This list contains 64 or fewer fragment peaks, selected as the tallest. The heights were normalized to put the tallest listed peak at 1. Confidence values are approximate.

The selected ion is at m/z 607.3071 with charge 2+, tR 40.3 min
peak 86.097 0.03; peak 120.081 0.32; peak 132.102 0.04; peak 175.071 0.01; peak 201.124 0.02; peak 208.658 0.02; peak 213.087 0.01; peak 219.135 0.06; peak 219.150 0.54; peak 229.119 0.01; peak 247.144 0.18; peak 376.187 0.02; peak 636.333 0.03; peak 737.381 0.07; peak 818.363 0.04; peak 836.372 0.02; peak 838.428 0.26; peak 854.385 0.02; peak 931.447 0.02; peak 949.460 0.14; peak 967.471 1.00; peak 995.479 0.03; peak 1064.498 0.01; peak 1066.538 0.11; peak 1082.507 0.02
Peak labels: imm L/I at 86.097, imm F at 120.081, y1 at 132.102, int SS at 175.071, y2-H2O at 201.124, y2 at 219.135, a2 at 219.150, int VE at 229.119, b2 at 247.144, b3 at 376.187, y6 at 636.333, y7 at 737.381, y8 at 838.428, y9-H2O at 949.460, y9 at 967.471, b9 at 995.479, b10-H2O at 1064.498, y10 at 1066.538, b10 at 1082.507
Call: FVETTRSSSSL - secure, 99%
Mods: none
Monoisotopic mass: 1212.5986 Da
Matched intensity: 96%
From protein: Mucin-16 (MUC16, Q8WXI7)
Residues: 9720-9730
Protein's organism: Homo sapiens
Residues the ladder does not order: R6-S9

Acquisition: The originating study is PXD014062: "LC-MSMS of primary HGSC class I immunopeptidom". Sample source (organism): Homo sapiens. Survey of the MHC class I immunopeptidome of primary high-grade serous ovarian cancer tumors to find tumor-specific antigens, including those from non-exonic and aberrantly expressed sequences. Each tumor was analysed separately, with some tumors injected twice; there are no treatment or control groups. No protease digestion was performed before the peptides were measured. These spectra were measured on Q Exactive HF.